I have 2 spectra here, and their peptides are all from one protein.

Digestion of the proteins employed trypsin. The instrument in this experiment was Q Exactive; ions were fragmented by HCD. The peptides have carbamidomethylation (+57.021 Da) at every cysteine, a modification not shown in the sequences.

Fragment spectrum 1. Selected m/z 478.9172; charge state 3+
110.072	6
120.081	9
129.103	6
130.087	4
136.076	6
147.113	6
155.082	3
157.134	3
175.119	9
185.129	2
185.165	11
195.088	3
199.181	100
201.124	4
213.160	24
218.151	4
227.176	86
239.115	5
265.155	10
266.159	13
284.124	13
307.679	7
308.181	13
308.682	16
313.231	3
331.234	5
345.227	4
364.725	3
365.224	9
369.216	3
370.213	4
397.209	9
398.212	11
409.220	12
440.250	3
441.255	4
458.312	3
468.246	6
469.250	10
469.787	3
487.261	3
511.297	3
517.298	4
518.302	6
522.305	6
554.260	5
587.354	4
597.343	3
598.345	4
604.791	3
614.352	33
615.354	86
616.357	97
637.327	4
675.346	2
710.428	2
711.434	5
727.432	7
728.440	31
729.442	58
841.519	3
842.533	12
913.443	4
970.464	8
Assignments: [(175.119, "y1"), (409.220, "y3"), (637.327, "y5"), (970.464, "y8"), (554.260, "y9 2+"), (604.791, "y10 2+"), (227.176, "b2"), (522.305, "b5"), (913.443, "b8"), (199.181, "a2"), (110.072, "H immonium"), (120.081, "F immonium")]
Rank 1: LITHGFEDISFR - 99%

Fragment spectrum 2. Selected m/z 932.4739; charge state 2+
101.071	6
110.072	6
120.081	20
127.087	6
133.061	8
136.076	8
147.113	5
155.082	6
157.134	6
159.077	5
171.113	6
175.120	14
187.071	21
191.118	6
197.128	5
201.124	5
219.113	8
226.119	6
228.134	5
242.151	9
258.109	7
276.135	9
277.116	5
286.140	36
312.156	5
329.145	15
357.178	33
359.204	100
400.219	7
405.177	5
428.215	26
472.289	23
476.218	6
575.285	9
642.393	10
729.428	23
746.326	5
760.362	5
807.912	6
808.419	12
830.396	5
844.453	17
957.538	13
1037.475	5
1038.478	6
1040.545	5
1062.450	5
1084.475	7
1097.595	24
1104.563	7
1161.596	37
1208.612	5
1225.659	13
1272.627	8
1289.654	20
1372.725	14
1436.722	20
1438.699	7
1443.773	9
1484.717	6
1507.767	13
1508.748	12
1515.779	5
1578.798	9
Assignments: [(175.120, "y1"), (359.204, "y3"), (472.289, "y4"), (642.393, "y6"), (729.428, "y7"), (844.453, "y8"), (957.538, "y9"), (1161.596, "y11"), (1289.654, "y12"), (1436.722, "y13"), (1507.767, "y14"), (1578.798, "y15"), (187.071, "b2"), (286.140, "b3"), (357.178, "b4"), (428.215, "b5"), (575.285, "b6"), (760.362, "b8"), (1097.595, "y11-CH4SO"), (1225.659, "y12-CH4SO"), (1272.627, "y12-NH3"), (1372.725, "y13-CH4SO"), (159.077, "a2"), (400.219, "a5"), (171.113, "AV internal"), (191.118, "AF-CO internal"), (219.113, "AF internal"), (242.151, "AVA internal"), (276.135, "FQ internal"), (101.071, "Q immonium"), (120.081, "F immonium")]
Rank 1: DAVAAFQGM[Oxidation]LDSGLLPSR - 90%

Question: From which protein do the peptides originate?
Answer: Leucine rich pentatricopeptide repeat containing (LRPPRC, A0A8V0ZKH6, Gallus gallus).

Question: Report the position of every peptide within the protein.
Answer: LITHGFEDISFR (375-386), DAVAAFQGMLDSGLLPSR (1146-1163).

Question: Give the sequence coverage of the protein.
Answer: 2% (30 of 1418 residues).